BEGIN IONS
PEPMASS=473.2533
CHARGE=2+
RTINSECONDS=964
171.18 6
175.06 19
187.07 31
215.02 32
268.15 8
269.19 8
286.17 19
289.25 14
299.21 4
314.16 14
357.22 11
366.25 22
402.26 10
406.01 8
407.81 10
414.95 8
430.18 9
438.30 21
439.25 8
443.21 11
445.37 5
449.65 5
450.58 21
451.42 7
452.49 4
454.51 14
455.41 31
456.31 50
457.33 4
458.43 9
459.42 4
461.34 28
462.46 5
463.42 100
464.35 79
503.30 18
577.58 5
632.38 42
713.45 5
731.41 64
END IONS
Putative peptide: DVVETLNR
Probability: 99%
Other possibilities: nothing close
PTMs: none
Monoisotopic mass: 944.4927 Da
Mass error: -0.7 ppm
Share of listed intensity explained: 40%
Bond coverage: 6 of 7
Observed mass: 944.492 Da
Annotated peaks: {"y1": 175.06, "y2": 289.25, "y3": 402.26, "y4": 503.30, "y5": 632.38, "y6": 731.41, "y6++": 366.25, "b2": 215.02, "b3": 314.16, "b4": 443.21, "y6-H2O": 713.45, "y6-H2O++": 357.22, "a2": 187.07, "a3": 286.17}

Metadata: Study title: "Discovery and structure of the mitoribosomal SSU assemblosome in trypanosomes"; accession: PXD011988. The material is from Trypanosoma brucei brucei TREU927. Reduction (TCEP), alkylation (iodoacetamide), Lys-C and trypsin digestion, Sep-Pak tC18 cleanup; LC-MS/MS on LTQ Orbitrap Elite, 120,000 resolution MS1, ion trap fragmentation. Experimental condition: strain: TREU927; material: affinity-purified mitoribosomal small subunit assembly intermediate. Protein cleavage by trypsin. Which instrument? LTQ Orbitrap Elite. The fragment scans are low resolution (about ±0.5 m/z).